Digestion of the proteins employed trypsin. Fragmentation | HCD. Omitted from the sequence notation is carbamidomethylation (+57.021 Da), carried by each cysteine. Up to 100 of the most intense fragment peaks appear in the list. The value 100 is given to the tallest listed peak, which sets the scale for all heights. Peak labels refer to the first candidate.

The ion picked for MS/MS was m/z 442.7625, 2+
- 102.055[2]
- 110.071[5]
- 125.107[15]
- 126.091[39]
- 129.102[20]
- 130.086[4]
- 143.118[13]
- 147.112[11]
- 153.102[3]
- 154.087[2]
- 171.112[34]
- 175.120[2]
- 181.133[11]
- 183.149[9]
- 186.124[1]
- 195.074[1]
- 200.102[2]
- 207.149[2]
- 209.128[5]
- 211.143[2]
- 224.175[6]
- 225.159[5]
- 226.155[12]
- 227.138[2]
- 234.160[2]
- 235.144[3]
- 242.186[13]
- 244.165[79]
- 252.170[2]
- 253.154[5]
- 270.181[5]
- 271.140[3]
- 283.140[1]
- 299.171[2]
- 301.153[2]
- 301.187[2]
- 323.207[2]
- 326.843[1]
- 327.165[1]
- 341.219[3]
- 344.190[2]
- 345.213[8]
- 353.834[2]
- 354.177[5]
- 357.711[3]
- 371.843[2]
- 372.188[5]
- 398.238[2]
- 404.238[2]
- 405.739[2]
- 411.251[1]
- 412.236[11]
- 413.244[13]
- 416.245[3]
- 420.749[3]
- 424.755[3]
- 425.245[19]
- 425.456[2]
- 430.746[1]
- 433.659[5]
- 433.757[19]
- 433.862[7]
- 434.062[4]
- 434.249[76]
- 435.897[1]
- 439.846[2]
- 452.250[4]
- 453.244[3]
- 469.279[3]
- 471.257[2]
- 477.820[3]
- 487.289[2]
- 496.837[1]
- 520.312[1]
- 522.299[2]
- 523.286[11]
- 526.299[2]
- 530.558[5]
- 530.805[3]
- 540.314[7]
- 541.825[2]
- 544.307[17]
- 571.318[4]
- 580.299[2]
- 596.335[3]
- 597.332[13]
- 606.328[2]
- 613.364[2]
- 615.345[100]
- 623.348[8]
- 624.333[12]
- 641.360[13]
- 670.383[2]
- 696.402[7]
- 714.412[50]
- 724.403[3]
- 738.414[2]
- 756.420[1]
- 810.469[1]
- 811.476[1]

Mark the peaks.
y(1)+ (147.112), y(2)+ (244.165), y(3)+ (345.213), y(4)+ (416.245), y(5)+ (487.289), y(6)+ (544.307), y(7)+ (615.345), y(8)+ (714.412), y(8)++ (357.711), b(1)+ (171.112), b(2)+ (270.181), b(3)+ (341.219), b(4)+ (398.238), b(5)+ (469.279), b(5)++ (235.144), b(6)+ (540.314), b(7)+ (641.360), b(8)+ (738.414), y(1)-H2O+ (129.102), y(1)-NH3+ (130.086), y(2)-H2O+ (226.155), y(2)-NH3+ (227.138), y(6)-H2O+ (526.299), y(7)-H2O+ (597.332), y(7)-H2O++ (299.171), y(8)-H2O+ (696.402), b(2)-H2O+ (252.170), b(2)-NH3+ (253.154), b(3)-H2O+ (323.207), b(5)-NH3+ (452.250), b(6)-H2O+ (522.299), b(6)-NH3+ (523.286), b(7)-H2O+ (623.348), b(7)-NH3+ (624.333), a(1)+ (143.118), a(2)+ (242.186), a(7)+ (613.364), prec-H2O++ (433.757), prec-NH3++ (434.249), int. AGA (200.102), int. AGAA (271.140), int. GAAT (301.153)

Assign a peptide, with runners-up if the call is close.
[Acetyl]-KVAGAATPK
Probability: 99%